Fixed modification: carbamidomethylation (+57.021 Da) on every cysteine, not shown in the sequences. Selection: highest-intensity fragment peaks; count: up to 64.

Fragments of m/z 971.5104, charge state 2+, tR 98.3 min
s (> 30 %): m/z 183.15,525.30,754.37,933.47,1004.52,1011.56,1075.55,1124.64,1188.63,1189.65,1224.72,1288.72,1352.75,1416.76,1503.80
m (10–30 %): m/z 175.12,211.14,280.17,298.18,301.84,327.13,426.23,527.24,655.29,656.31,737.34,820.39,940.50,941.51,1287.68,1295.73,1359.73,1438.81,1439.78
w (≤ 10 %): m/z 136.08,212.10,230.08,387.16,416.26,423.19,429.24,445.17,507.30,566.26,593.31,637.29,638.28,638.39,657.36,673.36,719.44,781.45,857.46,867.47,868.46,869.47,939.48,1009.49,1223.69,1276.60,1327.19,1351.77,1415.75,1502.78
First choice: NDPLSGAVIAAIM(+15.99)QEAGLR, 99%
Modifications: oxidation on M13
Calculated monoisotopic mass: 1940.9990 Da
Mass error: +3.7 ppm
Intensity explained: 45%
Neutral mass: 1941.006 Da
Order not fixed by the main ion series: N1-D2, G6-A7, Q14-E15, A16-L18
Explained peaks:
- y10, 1075.55
- y11, 1188.63
- y9, 1004.52
- y8, 933.47
- b8, 754.37
- internal PLSGAV, 525.30
- b7, 655.29
- b3, 327.13
- y7, 820.39
- internal PLSGA, 426.23
- internal PLS, 298.18
- y12, 1287.68
- y1, 175.12
- internal PLS-H2O, 280.17
- b5, 527.24
- b8-NH3, 737.34
- b7-NH3, 638.28
- b2, 230.08
- y14, 1415.75
- y6, 673.36
- y4, 416.26
- y8-CH4SO, 869.47
- b9, 867.47
- y15, 1502.78
- y14-CH4SO, 1351.77
- b4-NH3, 423.19
- b6-H2O, 566.26
- b7-H2O, 637.29

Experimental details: The sample is from Sordaria macrospora. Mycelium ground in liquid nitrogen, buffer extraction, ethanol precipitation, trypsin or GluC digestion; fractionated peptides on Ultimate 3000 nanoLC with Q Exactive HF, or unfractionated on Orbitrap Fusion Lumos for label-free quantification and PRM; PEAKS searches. Sample conditions: strain: R19027 (wild type); genotype: wild type; genome: PRJNA391581; material: mycelium; time: 7 days; medium: BMM liquid medium; method: trypsin digestion, pH 8. The proteins were cleaved with trypsin.